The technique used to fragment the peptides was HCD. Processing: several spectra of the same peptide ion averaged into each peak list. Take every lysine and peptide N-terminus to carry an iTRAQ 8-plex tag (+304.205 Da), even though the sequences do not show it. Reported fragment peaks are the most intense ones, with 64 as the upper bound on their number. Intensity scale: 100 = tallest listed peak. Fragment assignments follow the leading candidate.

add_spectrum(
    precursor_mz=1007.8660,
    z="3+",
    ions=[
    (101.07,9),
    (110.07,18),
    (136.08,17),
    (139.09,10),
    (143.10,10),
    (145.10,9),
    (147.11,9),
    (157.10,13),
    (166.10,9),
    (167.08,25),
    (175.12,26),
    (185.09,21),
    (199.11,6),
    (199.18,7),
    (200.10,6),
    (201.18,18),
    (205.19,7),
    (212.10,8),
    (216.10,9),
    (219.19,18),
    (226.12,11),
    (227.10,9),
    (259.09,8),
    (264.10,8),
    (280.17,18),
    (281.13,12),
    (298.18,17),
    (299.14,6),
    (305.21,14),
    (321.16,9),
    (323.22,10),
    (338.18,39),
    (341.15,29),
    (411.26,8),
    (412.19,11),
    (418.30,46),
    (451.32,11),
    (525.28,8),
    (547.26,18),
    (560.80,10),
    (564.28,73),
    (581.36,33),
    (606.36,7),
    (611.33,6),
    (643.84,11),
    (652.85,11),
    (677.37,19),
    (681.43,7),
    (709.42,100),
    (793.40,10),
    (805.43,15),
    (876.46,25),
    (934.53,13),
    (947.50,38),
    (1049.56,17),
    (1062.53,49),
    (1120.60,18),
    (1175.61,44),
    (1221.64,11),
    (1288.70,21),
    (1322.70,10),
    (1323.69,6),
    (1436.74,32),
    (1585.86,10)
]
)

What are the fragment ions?
- 175.12: y1 +R
- 338.18: y2 +Y
- 564.28: y4 +PE
- 677.37: y5 +I
- 805.43: y6 +Q
- 876.46: y7 +A
- 947.50: y8 +A
- 1062.53: y9 +N(deam)
- 1175.61: y10 +L
- 1288.70: y11 +I
- 1585.86: y14 +PSL
- 418.30: b1 +L
- 581.36: b2 +Y
- 709.42: b3 +Q
- 934.53: b5 +PQ
- 1049.56: b6 +D
- 1120.60: b7 +A
- 1221.64: b8 +T
- 1322.70: b9 +T
- 1436.74: b10 +N
- 321.16: y2-17
- 547.26: y4-17
- 681.43: a3
- 157.10: int. PS-28
- 167.08: int. PS-18
- 185.09: int. PS
- 199.11: int. PE-28
- 200.10: int. AQ
- 212.10: int. NP
- 216.10: int. TN
- 226.12: int. QP
- 227.10: int. PE
- 280.17: int. PSL-18
- 281.13: int. NPS-18
- 298.18: int. PSL
- 299.14: int. NPS
- 341.15: int. PQD
- 411.26: int. PSLI
- 412.19: int. PQDA
- 101.07: immonium Q
- 136.08: immonium Y
- 305.21: cleaved tag
- 1323.69: b9 isotope

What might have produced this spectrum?
- LYQPQDATTNPSLILN(deam)AAQIPEYR, very high

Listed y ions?
y1, y2, y4, y5, y6, y7, y8, y9, y10, y11 and y14.

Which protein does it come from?
Transaldolase B (talB, P0A870), residues 26 to 49.

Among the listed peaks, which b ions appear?
b1, b2, b3, b5, b6, b7, b8, b9 and b10.